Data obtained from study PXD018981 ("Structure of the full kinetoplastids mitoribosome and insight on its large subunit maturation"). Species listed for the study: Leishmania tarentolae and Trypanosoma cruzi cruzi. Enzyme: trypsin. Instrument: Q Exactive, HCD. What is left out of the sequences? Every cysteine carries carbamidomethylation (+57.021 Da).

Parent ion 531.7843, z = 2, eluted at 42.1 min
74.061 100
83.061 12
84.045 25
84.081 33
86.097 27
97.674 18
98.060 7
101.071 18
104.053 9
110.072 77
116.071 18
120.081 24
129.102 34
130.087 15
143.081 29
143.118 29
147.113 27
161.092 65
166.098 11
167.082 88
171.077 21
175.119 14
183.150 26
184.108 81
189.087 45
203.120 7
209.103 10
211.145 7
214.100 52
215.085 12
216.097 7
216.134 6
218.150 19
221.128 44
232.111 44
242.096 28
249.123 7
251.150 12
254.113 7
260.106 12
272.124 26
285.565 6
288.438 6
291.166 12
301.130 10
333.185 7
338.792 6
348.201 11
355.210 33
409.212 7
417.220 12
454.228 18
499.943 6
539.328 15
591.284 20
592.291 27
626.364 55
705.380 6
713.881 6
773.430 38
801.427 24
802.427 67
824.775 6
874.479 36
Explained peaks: 147.11 is y1 +K, 218.15 is y2 +A, 355.21 is y3 +H, 539.33 is y5 +AL, 626.36 is y6 +S, 773.43 is y7 +F, 874.48 is y8 +T, 189.09 is b2 +TS, 129.10 is y1-H2O, 130.09 is y1-NH3, 171.08 is b2-H2O, 272.12 is b3-H2O, 74.06 is a1, 161.09 is a2, 84.08 is imm. K-NH3, 86.10 is imm. L/I, 110.07 is imm. H, 120.08 is imm. F
Proposed peptide: TSTFSALHAK
Chance of being right: 99%
Modified residues: none; Calculated mass: 1061.5506 Da; Mass error: +3.3 ppm; Explained intensity: 43%; Precursor neutral mass: 1061.554 Da